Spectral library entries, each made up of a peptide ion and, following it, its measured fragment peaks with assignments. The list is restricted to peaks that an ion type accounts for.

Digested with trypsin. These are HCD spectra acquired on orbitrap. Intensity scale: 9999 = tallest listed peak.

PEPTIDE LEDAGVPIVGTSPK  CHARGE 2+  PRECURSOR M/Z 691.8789
-----
129.102 (6796) y1-H2O
130.086 (2376) y1-NH3
147.112 (2824) y1
215.140 (2236) a2
228.134 (691) int. AGV
243.134 (1273) b2
358.161 (1625) b3
489.268 (808) y5
555.316 (584) int. PIVGTS
585.285 (930) b6
588.338 (1084) y6
798.472 (9999) y8
954.559 (2141) y10
1025.608 (710) y11
1140.621 (3493) y12
-----
Confidence: 0.99